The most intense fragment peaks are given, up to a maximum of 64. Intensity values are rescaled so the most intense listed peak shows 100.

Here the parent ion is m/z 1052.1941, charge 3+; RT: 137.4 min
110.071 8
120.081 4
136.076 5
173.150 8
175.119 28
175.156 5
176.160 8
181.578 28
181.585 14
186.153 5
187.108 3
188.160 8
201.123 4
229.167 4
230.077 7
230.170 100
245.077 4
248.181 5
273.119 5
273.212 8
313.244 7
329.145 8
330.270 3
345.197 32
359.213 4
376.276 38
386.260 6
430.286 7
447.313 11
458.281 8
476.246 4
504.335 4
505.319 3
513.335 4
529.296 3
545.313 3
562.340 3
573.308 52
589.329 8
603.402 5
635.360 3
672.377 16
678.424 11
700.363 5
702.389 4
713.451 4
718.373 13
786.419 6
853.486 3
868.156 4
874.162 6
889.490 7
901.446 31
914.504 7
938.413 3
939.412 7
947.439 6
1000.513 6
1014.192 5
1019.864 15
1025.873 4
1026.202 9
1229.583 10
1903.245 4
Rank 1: (tmt)-DIDVNDVNDLES(ph)IVK(tmt)NDEISVDR
ID confidence: 99%
Chemical formula: C124[13C]8H219N32[15N]2O52P
Theoretical neutral mass: 3153.5484 Da
Precursor mass error: +3.8 ppm
Backbone bonds with an ion: 14 of 22
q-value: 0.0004
Protein: ATP-dependent RNA helicase DDX60, putative (PF3D7_0903400, Q8I3B4)
Protein positions: 41-63
Observed mass: 3153.560 Da
Order not fixed by the main ion series: N8-D9, L10-I13, V14-K15, N16-D17, S20-D22
Annotated peaks:
110.071 8 ?
120.081 4 ?
136.076 5 ?
173.150 8 ?
175.119 28 y_1
175.156 5 ?
176.160 8 ?
181.578 28 ?
181.585 14 ?
186.153 5 ?
187.108 3 ?
188.160 8 ?
201.123 4 ?
229.167 4 ?
230.077 7 ?
230.170 100 tag ion
245.077 4 ?
248.181 5 ?
273.119 5 y_2-NH3
273.212 8 ?
313.244 7 ?
329.145 8 int DVN
330.270 3 ?
345.197 32 b_1
359.213 4 ?
376.276 38 ?
386.260 6 ?
430.286 7 a_2
447.313 11 ?
458.281 8 b_2
476.246 4 y_4
504.335 4 ?
505.319 3 ?
513.335 4 ?
529.296 3 ?
545.313 3 a_3
562.340 3 ?
573.308 52 b_3
589.329 8 y_5
603.402 5 ?
635.360 3 ?
672.377 16 b_4
678.424 11 ?
700.363 5 y_6-H2O
702.389 4 y_10^2
713.451 4 ?
718.373 13 y_6
786.419 6 b_5
853.486 3 ?
868.156 4 ?
874.162 6 ?
889.490 7 ?
901.446 31 b_6
914.504 7 y_14-H3PO4^2
938.413 3 ?
939.412 7 ?
947.439 6 y_8
1000.513 6 b_7
1014.192 5 ?
1019.864 15 ?
1025.873 4 ?
1026.202 9 ?
1229.583 10 b_9
1903.245 4 ?

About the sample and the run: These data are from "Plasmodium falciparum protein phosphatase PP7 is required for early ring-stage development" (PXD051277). The sample was sourced from Plasmodium falciparum 3D7. Experimental condition: strain: 3D7 DiCre PP7-HA:loxP; material: schizonts (saponin-lysed parasite pellet); medium: RPMI 1640 with Albumax II in human erythrocytes; extract: SMOAC phosphopeptide enrichment, basic reversed-phase fractionation; tmt channels: vehicle (DMSO) vs rapamycin-induced PP7 disruption, 5 each; fraction: fraction 4. The enzyme used for digestion was trypsin. Recorded with HCD fragmentation (instrument: Orbitrap Eclipse).